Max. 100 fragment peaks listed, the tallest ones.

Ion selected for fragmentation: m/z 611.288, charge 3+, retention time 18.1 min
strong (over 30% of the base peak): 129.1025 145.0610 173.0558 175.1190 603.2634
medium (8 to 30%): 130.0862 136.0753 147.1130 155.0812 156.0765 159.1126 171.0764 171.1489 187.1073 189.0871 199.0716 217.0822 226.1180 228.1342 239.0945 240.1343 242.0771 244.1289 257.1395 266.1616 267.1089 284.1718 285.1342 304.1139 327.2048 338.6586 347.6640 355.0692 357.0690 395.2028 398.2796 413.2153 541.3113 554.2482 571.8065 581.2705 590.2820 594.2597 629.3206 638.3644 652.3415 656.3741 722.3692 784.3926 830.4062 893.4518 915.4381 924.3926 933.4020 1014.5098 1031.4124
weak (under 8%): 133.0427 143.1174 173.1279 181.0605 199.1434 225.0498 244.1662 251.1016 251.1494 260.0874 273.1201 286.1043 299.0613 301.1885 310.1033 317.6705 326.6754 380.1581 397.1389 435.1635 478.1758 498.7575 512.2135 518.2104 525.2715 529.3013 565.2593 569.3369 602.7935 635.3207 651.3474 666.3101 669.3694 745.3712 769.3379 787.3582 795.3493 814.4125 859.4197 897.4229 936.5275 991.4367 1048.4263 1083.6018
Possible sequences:
1. (+43.01)-ESESVDKVMDQKEHK: very high, 99%
PTMs: carbamylation on the N-terminus
Share of listed intensity explained: 39%
Species: Homo sapiens
Precursor neutral mass: 1830.842 Da
Order not fixed by the main ion series: S4-V5
Ions assigned: 129.1025 (y1-H2O), 173.0558 (b1), 145.0610 (a1), 147.1130 (y1), 915.4381 (y7), 284.1718 (y2), 784.3926 (y6), 1014.5098 (y8), 266.1616 (y2-H2O), 130.0862 (y1-NH3), 722.3692 (y12(2+)), 413.2153 (y3), 242.0771 (b2-H2O), 830.4062 (y14(2+)), 629.3206 (y10(2+)), 571.8065 (y9(2+)), 395.2028 (y3-H2O), 304.1139 (int(SES)), 652.3415 (y5-NH3), 541.3113 (y4), 669.3694 (y5), 286.1043 (int(SES-H2O)), 897.4229 (y7-H2O), 326.6754 (y5-NH3(2+)), 260.0874 (b2)

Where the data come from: Biological source: Homo sapiens. Experimental condition: material: lung tissue; clinical group: lung squamous cell carcinoma tumor; method: label-free LC-MS/MS, Q Exactive, basic reversed-phase fractionation; fraction: bRPLC fraction 09. The digesting enzyme was trypsin. Ion dissociation was performed by HCD.